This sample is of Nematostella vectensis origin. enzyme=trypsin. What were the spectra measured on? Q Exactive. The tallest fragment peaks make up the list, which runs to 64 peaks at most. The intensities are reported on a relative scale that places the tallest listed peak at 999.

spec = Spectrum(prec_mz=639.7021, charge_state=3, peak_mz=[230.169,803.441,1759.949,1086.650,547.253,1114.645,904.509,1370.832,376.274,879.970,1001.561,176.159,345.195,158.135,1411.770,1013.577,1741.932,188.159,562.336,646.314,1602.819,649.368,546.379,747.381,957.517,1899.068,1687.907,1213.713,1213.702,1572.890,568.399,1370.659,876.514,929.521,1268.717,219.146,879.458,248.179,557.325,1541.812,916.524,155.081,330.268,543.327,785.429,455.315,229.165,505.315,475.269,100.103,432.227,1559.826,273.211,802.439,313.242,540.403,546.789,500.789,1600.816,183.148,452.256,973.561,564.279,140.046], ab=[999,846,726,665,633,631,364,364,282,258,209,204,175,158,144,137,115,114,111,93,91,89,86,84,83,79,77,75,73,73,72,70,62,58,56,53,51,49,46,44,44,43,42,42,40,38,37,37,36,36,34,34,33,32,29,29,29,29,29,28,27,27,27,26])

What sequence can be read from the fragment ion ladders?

Precursor neutral mass is 1916.084 Da (m/z 639.7021, charge state 3+).

Take water plus a proton (19.018) as the start and read the y series from the C-terminus:
y1 376.274: +357.256 = K(+229.16)
y2 505.315: +129.041 = E
y3 562.336: +57.021 = G
y4 649.368: +87.032 = S
y6 803.441: +154.073 = maybe G + P; order not shown
y7 916.524: +113.083 = L/I
y8 1013.577: +97.053 = P
y9 1370.832: +357.255 = K(+229.16)
y11 1572.890: +202.058 = maybe A + M, or D + S; order not shown
Taking the last y ion from MH+ leaves 344.20 = D with the terminal +229.16

b ions, from the N-terminus, starting at a proton (1.007):
b1 345.195: +344.188 = D with the terminal +229.16
b2 432.227: +87.032 = S
b3 547.253: +115.026 = D
b4 904.509: +357.256 = K(+229.16)
b5 1001.561: +97.052 = P
b6 1114.645: +113.084 = L/I
b8 1268.717: +154.072 = maybe G + P; order not shown
b? 1541.812: +273.095 = maybe C(+57.02) + L/I, or S + W; order not shown
(MH+ - H2O) less the final b ion: 357.27 = K(+229.16)

What the steps support is [TMT6plex]-DSDK[TMT6plex]PL<gap 154.072>SGEK[TMT6plex]; they leave the rest open. L is written for L/I.

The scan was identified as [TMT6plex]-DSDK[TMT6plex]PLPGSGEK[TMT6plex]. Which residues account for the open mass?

154.072: PG, 154.074 by calculation
The whole peptide comes to 1916.082 Da, against 1916.084 measured.

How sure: high
Explained peaks:
int PG	155.081
whole tag	230.169
b1	345.195
y1	376.274
b2	432.227
int K[TMT6plex]P	455.315
y2	505.315
b3	547.253
y3	562.336
int K[TMT6plex]PL	568.399
y4	649.368
y6-H2O	785.429
y6	803.441
a4	876.514
b4	904.509
y7	916.524
a5	973.561
b5	1001.561
y8	1013.577
a6	1086.650
b6	1114.645
b8	1268.717
y9	1370.832
b11	1541.812
y11	1572.890